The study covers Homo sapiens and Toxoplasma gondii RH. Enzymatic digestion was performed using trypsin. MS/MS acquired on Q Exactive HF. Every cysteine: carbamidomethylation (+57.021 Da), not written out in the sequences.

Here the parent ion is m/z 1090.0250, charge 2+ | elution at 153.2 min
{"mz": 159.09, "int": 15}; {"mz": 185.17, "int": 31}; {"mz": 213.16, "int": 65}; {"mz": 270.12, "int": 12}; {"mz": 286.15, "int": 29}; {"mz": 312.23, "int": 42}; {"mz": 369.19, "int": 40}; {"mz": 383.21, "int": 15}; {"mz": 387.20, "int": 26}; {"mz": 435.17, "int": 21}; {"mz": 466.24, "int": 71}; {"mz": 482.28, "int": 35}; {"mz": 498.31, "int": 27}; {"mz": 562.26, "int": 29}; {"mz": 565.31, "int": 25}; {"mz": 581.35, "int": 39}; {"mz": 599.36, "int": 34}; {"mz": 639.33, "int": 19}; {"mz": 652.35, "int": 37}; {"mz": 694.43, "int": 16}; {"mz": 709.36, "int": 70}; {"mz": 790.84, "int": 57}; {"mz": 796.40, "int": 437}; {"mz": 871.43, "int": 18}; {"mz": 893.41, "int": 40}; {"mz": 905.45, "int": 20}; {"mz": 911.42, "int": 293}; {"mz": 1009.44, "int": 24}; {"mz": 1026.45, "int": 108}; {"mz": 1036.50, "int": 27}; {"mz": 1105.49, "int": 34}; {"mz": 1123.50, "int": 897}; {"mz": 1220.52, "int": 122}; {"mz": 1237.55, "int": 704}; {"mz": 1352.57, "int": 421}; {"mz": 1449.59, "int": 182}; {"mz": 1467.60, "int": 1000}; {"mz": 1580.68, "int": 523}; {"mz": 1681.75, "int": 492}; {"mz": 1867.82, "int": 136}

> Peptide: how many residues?
A total of 20 residues.

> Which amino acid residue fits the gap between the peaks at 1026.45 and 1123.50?
A gap of 97.05 fits proline (P), residue mass 97.05.

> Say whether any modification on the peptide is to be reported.
Yes. To report: deamidation on N7.

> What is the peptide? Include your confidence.
1. VIVWTLN[Deamidated]DNPDDSGSVGYAR: 0.99

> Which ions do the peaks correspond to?
mz,ion
159.09,immonium W
185.17,a2
213.16,b2
286.15,internal-VW
312.23,b3
369.19,internal-VWT-H2O
387.20,internal-VWT
466.24,y4
498.31,b4
562.26,y11^2
565.31,y5
581.35,b5-H2O
599.36,b5
652.35,y6
694.43,b6-H2O
709.36,y7
790.84,y15^2
796.40,y8
893.41,y9-H2O
911.42,y9
1026.45,y10
1105.49,y11-H2O
1123.50,y11
1220.52,y12-NH3
1237.55,y12
1352.57,y13
1449.59,y14-H2O
1467.60,y14
1580.68,y15
1867.82,y17